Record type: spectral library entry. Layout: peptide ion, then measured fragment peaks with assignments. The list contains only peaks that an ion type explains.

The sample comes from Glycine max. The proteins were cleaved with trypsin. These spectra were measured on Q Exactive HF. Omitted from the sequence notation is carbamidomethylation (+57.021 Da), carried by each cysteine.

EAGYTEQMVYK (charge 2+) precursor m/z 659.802
	101.071 (5%) "imm Q"
	102.055 (9%) "a1"
	104.053 (1%) "imm M"
	129.066 (1%) "int. AG"
	129.102 (15%) "y1-H2O"
	130.086 (12%) "y1-NH3"
	136.076 (100%) "imm Y"
	147.113 (23%) "y1"
	173.092 (31%) "a2"
	183.076 (29%) "b2-H2O"
	193.097 (26%) "int. GY-CO"
	201.086 (8%) "b2"
	203.122 (1%) "int. MV-CO"
	213.087 (3%) "int. TE-H2O"
	221.092 (2%) "int. GY"
	231.097 (5%) "int. TE"
	231.117 (1%) "int. MV"
	237.122 (2%) "int. YT-CO"
	240.098 (6%) "b3-H2O"
	258.108 (14%) "b3"
	260.106 (4%) "int. QM"
	265.118 (4%) "int. YT"
	292.166 (4%) "y2-H2O"
	304.129 (5%) "int. GYT-H2O"
	310.175 (26%) "y2"
	322.139 (2%) "int. GYT"
	359.155 (16%) "int. TEQ"
	371.138 (4%) "int. EQM-H2O"
	389.149 (3%) "int. EQM"
	393.175 (3%) "int. AGYT"
	403.165 (1%) "b4-H2O"
	409.245 (10%) "y3"
	490.196 (7%) "int. TEQM"
	504.211 (6%) "b5-H2O"
	540.287 (7%) "y4"
	651.318 (3%) "y5-NH3"
	668.344 (6%) "y5"
	779.369 (2%) "y6-H2O"
	797.381 (9%) "y6"
	898.430 (20%) "y7"
	1061.488 (2%) "y8"
	1118.515 (6%) "y9"
Chance of being right: 99%

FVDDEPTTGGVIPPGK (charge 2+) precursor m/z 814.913
	120.081 (24%) "imm F"
	129.102 (3%) "y1-H2O"
	147.113 (3%) "y1"
	159.076 (2%) "int. TG"
	204.134 (3%) "y2"
	217.081 (2%) "int. DE-CO"
	219.149 (29%) "a2"
	231.061 (4%) "int. DD"
	245.076 (1%) "int. DE"
	247.144 (10%) "b2"
	283.175 (1%) "y3-H2O"
	301.186 (19%) "y3"
	330.129 (1%) "int. VDD"
	342.093 (1%) "int. DDE-H2O"
	360.105 (9%) "int. DDE"
	362.172 (4%) "b3"
	380.228 (6%) "y4-H2O"
	398.240 (100%) "y4"
	414.200 (1%) "int. PTTGG"
	477.200 (5%) "b4"
	511.326 (5%) "y5"
	513.266 (9%) "int. PTTGGV"
	578.246 (1%) "a5"
	606.242 (1%) "b5"
	724.431 (1%) "y8"
	1023.582 (13%) "y11"
	1382.677 (1%) "y14"
Chance of being right: 99%

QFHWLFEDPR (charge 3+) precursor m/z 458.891
	101.071 (2%) "a1"
	102.055 (4%) "imm E"
	110.072 (14%) "imm H"
	112.087 (2%) "imm R-NH3"
	120.081 (54%) "imm F"
	158.092 (2%) "y1-NH3"
	159.092 (16%) "imm W"
	175.119 (22%) "y1"
	249.123 (2%) "int. FE-CO"
	254.161 (3%) "y2-H2O"
	255.145 (8%) "y2-NH3"
	258.123 (3%) "b2-H2O"
	272.171 (100%) "y2"
	277.116 (2%) "int. FE"
	285.134 (2%) "int. FH"
	291.135 (2%) "b4-H2O^2"
	324.144 (2%) "int. HW"
	392.144 (2%) "int. FED"
	395.183 (7%) "b3-H2O"
	396.166 (18%) "b3-NH3"
	413.192 (7%) "b3"
	516.240 (2%) "y4"
	581.263 (2%) "b4-H2O"
	582.245 (8%) "b4-NH3"
	599.272 (3%) "b4"
	663.310 (3%) "y5"
	695.331 (4%) "b5-NH3"
Chance of being right: 99%

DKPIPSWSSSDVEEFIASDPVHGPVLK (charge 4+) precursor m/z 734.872
	211.143 (11%) "int. PI"
	213.159 (11%) "int. VL"
	226.118 (35%) "b2-H2O"
	229.117 (23%) "int. VE"
	233.164 (42%) "int. FI-CO"
	244.129 (14%) "b2"
	249.122 (8%) "int. EF-CO"
	259.093 (34%) "int. EE"
	260.196 (36%) "y2"
	261.158 (13%) "int. FI"
	277.118 (14%) "int. EF"
	353.159 (13%) "int. PSW-H2O"
	358.161 (8%) "int. VEE"
	367.236 (13%) "int. GPVL"
	371.168 (13%) "int. PSW"
	406.162 (14%) "int. EEF"
	423.764 (39%) "y8^2"
	437.242 (13%) "b4-NH3"
	454.266 (44%) "b4"
	456.319 (14%) "y4"
	513.341 (73%) "y5"
	524.795 (9%) "y10^2"
	560.306 (23%) "y11^2"
	587.328 (10%) "int. PVHGPV"
	616.857 (28%) "y12^2"
	638.342 (9%) "b6"
	650.396 (45%) "y6"
	824.424 (10%) "b7"
	846.518 (84%) "y8"
	1048.580 (37%) "y10"
	1119.610 (100%) "y11"
	1200.568 (31%) "b11"
	1232.695 (13%) "y12"
Chance of being right: 99%